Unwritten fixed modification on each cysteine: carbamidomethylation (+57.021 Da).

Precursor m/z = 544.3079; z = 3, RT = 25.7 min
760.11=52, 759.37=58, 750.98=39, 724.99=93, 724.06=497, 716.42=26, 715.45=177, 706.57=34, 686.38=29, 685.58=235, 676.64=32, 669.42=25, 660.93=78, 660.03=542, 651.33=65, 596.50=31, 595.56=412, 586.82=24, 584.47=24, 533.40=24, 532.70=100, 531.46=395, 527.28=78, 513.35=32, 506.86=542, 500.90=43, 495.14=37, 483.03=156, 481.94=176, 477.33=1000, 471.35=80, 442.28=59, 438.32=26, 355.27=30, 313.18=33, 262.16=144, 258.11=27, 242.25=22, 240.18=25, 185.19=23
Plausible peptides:
- LAQEKVSNTLRESR (confident)
Mods: none
Elemental formula: C67H119N23O24
Calculated mass: 1629.8798 Da
Mass error: +13.5 ppm
Intensity explained: 57%
Backbone bonds with an ion: 8 of 13
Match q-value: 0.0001
Measured neutral mass: 1629.902 Da
Identified fragments: [(185.19, "b_2"), (262.16, "y_2"), (313.18, "b_3"), (438.32, "y_7^2"), (442.28, "b_4"), (481.94, "y_8^2"), (506.86, "y_13^3"), (531.46, "y_9^2"), (595.56, "y_10^2"), (660.03, "y_11^2"), (669.42, "b_6"), (685.58, "b_12^2"), (724.06, "y_12^2"), (759.37, "y_13^2")]

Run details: Recorded for this sample: organism: Azotobacter chroococcum; strain: NCIMB 8003; material: cells. Proteolysis was carried out with trypsin. Fragmentation: CID; instrument: Orbitrap Fusion. Fragments were measured at unit resolution, so match them within 0.5 m/z.